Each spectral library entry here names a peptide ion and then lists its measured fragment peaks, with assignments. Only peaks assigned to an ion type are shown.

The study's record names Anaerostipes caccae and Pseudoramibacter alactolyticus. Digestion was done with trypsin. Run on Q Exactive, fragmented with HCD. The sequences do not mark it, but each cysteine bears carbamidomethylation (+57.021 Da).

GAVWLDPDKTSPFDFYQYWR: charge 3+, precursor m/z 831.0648
171.112	7 [internal AV]
175.118	22 [y1]
185.092	8 [internal SP]
213.086	17 [internal DP]
228.133	29 [b3]
244.128	8 [internal DK]
258.159	8 [internal VW-CO]
286.155	10 [internal VW]
292.129	8 [internal YQ]
341.182	26 [internal PDK]
344.172	7 [y2-NH3]
360.157	17 [internal PFD]
361.197	13 [y2]
386.218	11 [a4]
414.214	19 [b4]
415.194	13 [internal WLD]
442.230	10 [internal PDKT]
507.231	6 [y3-NH3]
524.264	26 [y3]
527.300	10 [b5]
529.263	17 [internal PDKTS]
652.320	34 [y4]
661.301	7 [y9^2]
815.381	51 [y5]
819.383	13 [y12^2]
916.921	15 [y14-NH3^2]
925.431	47 [y14^2]
962.451	63 [y6]
982.948	15 [y15^2]
1039.499	10 [y16^2]
1077.478	56 [y7]
1083.561	9 [b10]
1170.578	25 [b11]
1224.566	31 [y8]
1321.595	100 [y9]
1408.628	50 [y10]
1509.688	42 [y11]
Chance of being right: 0.99

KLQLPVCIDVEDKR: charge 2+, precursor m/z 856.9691
175.118	12 [y1]
214.154	5 [internal LQ-CO]
224.173	4 [b2-H2O]
242.149	17 [internal LQ]
303.214	34 [y2]
352.235	8 [b3-H2O]
355.233	5 [internal LQL]
370.243	7 [b3]
455.335	11 [a4]
465.318	5 [b4-H2O]
466.301	6 [b4-NH3]
483.329	25 [b4]
615.814	10 [y10^2]
646.353	11 [y5]
672.349	4 [y11^2]
761.378	5 [y6]
839.478	5 [b7]
848.460	4 [p-NH3^2]
1034.493	10 [y8]
1133.564	4 [y9]
1230.613	100 [y10]
1343.696	22 [y11]
1410.728	12 [b12]
1471.747	6 [y12]
1538.819	5 [b13]
Chance of being right: 0.99

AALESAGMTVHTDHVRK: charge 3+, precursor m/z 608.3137
129.102	59 [y1-H2O]
143.081	32 [b2]
147.112	18 [y1]
215.139	34 [internal LE-CO]
216.097	11 [internal SAG]
239.115	11 [internal HT]
243.133	34 [internal LE]
256.165	28 [b3]
303.214	21 [y2]
314.171	63 [internal ALE]
385.208	12 [b4]
539.340	59 [y4]
546.798	20 [y9^2]
640.830	39 [y11^2]
654.375	12 [y5]
676.351	24 [y12^2]
710.861	15 [y13-H2O^2]
719.865	100 [y13^2]
755.415	34 [y6]
775.385	25 [y14-H2O^2]
784.384	70 [y14^2]
840.929	18 [y15^2]
892.471	67 [y7]
991.538	17 [y8]
1092.584	18 [y9]
Chance of being right: 0.99

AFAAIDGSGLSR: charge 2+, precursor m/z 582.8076
86.097	100 [L/I immonium]
112.087	4 [R-NH3 immonium]
115.087	5 [internal AA-CO]
120.081	46 [F immonium]
143.081	6 [internal AA]
157.133	71 [internal AI-CO]
175.119	30 [y1]
185.128	25 [internal AI]
191.118	55 [a2]
201.123	5 [internal LS]
219.112	57 [b2]
245.127	4 [y2-NH3]
256.165	6 [internal AAI]
272.135	4 [b3-H2O]
290.150	49 [b3]
333.192	20 [a4]
361.187	14 [b4]
432.255	6 [y4]
519.291	5 [y5]
576.310	33 [y6]
691.336	59 [y7]
804.415	34 [y8]
875.454	23 [y9]
946.494	32 [y10]
Chance of being right: 0.99

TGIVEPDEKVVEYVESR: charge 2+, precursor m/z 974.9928
175.119	7 [y1]
229.120	8 [internal VE]
262.150	10 [y2]
272.160	26 [b3]
342.132	8 [internal EPD]
371.230	14 [b4]
653.329	13 [y5]
725.364	41 [y12^2]
780.878	13 [y13-H2O^2]
839.415	13 [y14^2]
980.506	10 [y8]
1108.601	20 [y9]
1237.640	11 [y10]
1238.636	13 [y10+i]
1449.715	100 [y12]
1578.766	25 [y13]
Chance of being right: 0.90

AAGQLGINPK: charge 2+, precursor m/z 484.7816
70.066	32 [P immonium]
84.045	10 [Q-NH3 immonium]
84.081	33 [K-NH3 immonium]
86.097	81 [L/I immonium]
87.056	9 [N immonium]
101.071	31 [Q immonium]
115.087	96 [a2]
129.066	18 [internal AG]
129.103	41 [y1-H2O]
130.086	11 [y1-NH3]
143.082	100 [b2]
147.113	21 [y1]
186.087	48 [internal GQ]
200.103	15 [b3]
200.139	11 [internal IN-CO]
226.155	11 [y2-H2O]
228.135	6 [internal IN]
244.166	67 [y2]
257.124	21 [internal AGQ]
285.155	7 [internal GIN]
299.171	5 [internal GQL]
311.133	5 [b4-NH3]
328.161	15 [b4]
341.181	18 [y3-NH3]
358.209	35 [y3]
398.242	8 [internal LGIN]
441.242	6 [b5]
471.291	11 [y4]
528.314	98 [y5]
641.399	79 [y6]
752.422	10 [y7-NH3]
769.455	6 [y7]
809.445	9 [y8-NH3]
826.476	49 [y8]
897.509	7 [y9]
Chance of being right: 0.99